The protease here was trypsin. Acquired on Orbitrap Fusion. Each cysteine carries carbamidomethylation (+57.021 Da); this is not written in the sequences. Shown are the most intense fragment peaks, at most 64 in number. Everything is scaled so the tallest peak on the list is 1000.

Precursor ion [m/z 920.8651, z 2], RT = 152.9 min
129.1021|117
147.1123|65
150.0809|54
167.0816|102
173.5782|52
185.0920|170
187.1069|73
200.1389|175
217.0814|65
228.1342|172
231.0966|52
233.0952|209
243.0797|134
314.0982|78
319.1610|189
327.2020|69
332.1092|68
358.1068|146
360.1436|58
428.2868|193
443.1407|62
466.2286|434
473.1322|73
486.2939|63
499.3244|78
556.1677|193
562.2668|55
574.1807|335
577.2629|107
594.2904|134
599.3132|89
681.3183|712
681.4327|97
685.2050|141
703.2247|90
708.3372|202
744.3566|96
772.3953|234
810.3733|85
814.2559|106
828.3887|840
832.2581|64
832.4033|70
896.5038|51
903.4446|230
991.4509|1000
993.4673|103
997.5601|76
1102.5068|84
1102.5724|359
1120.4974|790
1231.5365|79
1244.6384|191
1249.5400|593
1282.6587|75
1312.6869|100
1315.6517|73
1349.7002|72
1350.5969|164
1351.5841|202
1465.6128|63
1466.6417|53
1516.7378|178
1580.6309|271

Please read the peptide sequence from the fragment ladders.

Charge 2+ and m/z 920.8651 put the neutral mass of the precursor at 1839.716 Da.

Start at 19.018 (water plus a proton) and follow the y series from the C-terminus:
y1 147.1123: +128.0945 = K
y3 319.1610: +172.0487 = a gap that may be D + G (this step gives no order)
y4 466.2286: +147.0676 = F
y5 594.2904: +128.0618 = Q
y6 681.3183: +87.0279 = S
y7 828.3887: +147.0704 = F
y8 991.4509: +163.0622 = Y
y9 1120.4974: +129.0465 = E
y10 1249.5400: +129.0426 = E
y11 1350.5969: +101.0569 = T
y12 1465.6128: +115.0159 = D
y13 1580.6309: +115.0181 = D
Difference between MH+ and the last y ion: 260.09 = a gap that may be E + M (this step gives no order)

Result: [gap 260.09]DDTEEYFSQF[gap 172.0487]K, incomplete where a mass is shown.

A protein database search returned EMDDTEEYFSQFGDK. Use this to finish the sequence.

260.09: EM, 260.083 by calculation
172.0487: GD, 172.048 by calculation
The whole peptide comes to 1839.715 Da, against 1839.716 measured.

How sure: near certain, 99%
What each peak is: 147.1123 (y1); 319.1610 (y3); 466.2286 (y4); 594.2904 (y5); 681.3183 (y6); 828.3887 (y7); 991.4509 (y8); 1120.4974 (y9); 1249.5400 (y10); 1350.5969 (y11); 1465.6128 (y12); 1580.6309 (y13); 129.1021 (y1-H2O); 577.2629 (y5-NH3); 810.3733 (y7-H2O); 1231.5365 (y10-H2O); 243.0797 (b2-H2O); 358.1068 (b3-H2O); 473.1322 (b4-H2O); 574.1807 (b5-H2O); 703.2247 (b6-H2O); 832.2581 (b7-H2O); 233.0952 (a2); 217.0814 (internal-DT); 231.0966 (internal-TE); 314.0982 (internal-DDT-H2O); 332.1092 (internal-DDT)